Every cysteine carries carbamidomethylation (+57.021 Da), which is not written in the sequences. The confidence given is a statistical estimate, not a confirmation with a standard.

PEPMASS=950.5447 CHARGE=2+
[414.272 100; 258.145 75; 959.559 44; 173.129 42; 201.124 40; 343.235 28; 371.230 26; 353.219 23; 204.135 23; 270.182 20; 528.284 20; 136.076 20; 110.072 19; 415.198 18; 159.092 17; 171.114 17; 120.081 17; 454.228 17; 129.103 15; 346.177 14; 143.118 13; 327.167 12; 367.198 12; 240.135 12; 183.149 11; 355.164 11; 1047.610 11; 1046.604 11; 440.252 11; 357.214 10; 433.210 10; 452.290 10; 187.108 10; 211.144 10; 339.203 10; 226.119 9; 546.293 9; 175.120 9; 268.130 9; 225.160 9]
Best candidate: TVGLVSPTSVPFTSIPLGK 0.90
Modifications: none
Calculated monoisotopic mass: 1899.0717 Da
Error: +1.6 ppm
Matched intensity: 72%
Bonds covered: 6 of 18
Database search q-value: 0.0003
From protein: WD repeat containing protein 36 (NCU07011, Q7S8D5)
Residues: 47-65
Species: Neurospora crassa
Residues the ladder does not order: T1-V2, V5-V10, P11-I15, P16-L17, G18-K19
Fragment annotation:
- y4, 414.272
- b3, 258.145
- y9, 959.559
- a2, 173.129
- b2, 201.124
- a4, 343.235
- b4, 371.230
- b4-H2O, 353.219
- y2, 204.135
- VGL internal, 270.182
- GL internal, 171.114
- F immonium, 120.081
- y1-H2O, 129.103
- PFT internal, 346.177
- GL-CO internal, 143.118
- b3-H2O, 240.135
- IP-CO internal, 183.149
- GLVS internal, 357.214
- PFTS internal, 433.210
- b5-H2O, 452.290
- y2-NH3, 187.108
- IP internal, 211.144
- PFTSI internal, 546.293

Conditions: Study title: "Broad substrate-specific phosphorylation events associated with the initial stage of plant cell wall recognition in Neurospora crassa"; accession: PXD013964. This sample is of Neurospora crassa origin. The sample: strain: FGSC 2489; genotype: wild type; medium: Vogel's salts, pre-grown on 2% sucrose; treatment: cellobiose; dose: 0.5%; time: 2 minute. Protease used: trypsin. The measurements were made on Q Exactive.